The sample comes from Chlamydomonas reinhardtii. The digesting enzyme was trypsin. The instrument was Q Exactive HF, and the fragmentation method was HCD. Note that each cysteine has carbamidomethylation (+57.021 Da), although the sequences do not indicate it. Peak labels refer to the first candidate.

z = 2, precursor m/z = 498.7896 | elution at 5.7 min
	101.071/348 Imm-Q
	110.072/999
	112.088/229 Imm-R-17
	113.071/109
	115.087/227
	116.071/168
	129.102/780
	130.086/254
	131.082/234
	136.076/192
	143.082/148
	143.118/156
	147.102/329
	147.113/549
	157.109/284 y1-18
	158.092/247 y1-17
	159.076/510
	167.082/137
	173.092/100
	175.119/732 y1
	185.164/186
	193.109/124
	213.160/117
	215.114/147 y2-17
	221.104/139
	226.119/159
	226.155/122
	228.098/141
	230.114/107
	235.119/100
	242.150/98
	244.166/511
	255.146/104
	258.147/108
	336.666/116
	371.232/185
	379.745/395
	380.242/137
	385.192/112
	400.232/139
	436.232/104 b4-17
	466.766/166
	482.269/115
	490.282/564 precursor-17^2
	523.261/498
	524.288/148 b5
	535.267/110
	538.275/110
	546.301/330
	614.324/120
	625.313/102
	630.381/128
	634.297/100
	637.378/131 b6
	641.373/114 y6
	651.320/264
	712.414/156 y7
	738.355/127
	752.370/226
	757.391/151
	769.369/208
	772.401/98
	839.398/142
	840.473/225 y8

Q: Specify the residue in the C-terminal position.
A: The residue is arginine (R).

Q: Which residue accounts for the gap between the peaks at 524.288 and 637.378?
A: A gap of 113.090 fits leucine or isoleucine (L/I), residue mass 113.084.

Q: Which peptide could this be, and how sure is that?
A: RQAPALQGR
Confidence: 99%

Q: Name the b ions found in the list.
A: b5 and b6.

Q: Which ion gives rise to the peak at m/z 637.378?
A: m/z 637.378, ion b6, the first 6 residues (RQAPAL), charge 1+.

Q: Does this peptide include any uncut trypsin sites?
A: The sequence shows 1: after R1.

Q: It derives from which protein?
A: Flagellar associated protein (CHLRE_09g387689v5, A0A2K3DDV4), residues 1391 to 1399.